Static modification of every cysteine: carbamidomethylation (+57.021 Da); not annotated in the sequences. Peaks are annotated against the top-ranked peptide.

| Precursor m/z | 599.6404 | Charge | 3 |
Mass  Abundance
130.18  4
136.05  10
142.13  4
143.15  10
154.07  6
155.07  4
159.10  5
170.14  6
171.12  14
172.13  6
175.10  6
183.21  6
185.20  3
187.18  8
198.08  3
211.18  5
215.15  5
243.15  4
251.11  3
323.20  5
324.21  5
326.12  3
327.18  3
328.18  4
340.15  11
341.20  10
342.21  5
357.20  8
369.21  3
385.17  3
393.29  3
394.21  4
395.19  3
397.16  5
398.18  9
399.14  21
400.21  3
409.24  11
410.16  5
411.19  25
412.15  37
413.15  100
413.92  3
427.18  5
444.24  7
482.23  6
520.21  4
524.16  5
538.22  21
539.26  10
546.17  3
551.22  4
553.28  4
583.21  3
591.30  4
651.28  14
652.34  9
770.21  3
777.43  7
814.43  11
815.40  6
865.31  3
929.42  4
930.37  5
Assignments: [(175.10, "y1 +R"), (409.24, "y3 +SF"), (538.22, "y4 +E"), (651.28, "y5 +L"), (814.43, "y6 +Y"), (929.42, "y7 +D"), (551.22, "y9^2+ +AT"), (215.15, "b2 +IT"), (520.21, "y4-H2O"), (187.18, "a2"), (136.05, "immonium Y"), (539.26, "y4 iso1"), (815.40, "y6 iso1")]
Potential peptides: {"ITPLEAAATDYLESFR": "very strong"}
Monoisotopic mass: 1795.8992 Da | Error: +0.1 ppm | Explained intensity: 21% | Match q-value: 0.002 | Source protein: Dihydroorotate dehydrogenase (quinone) (pyrD, Q113R9) | Neutral mass: 1795.899 Da | Order not fixed by the main ion series: I1-T2, P3-A7, A8-T9, S14-F15

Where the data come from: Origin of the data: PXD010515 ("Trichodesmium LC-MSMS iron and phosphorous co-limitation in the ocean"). Origin (species): Trichodesmium erythraeum IMS101. Experimental condition: strain: IMS101. Protease: trypsin. Spectra from Orbitrap Fusion. Fragment m/z values are accurate only to about 0.5.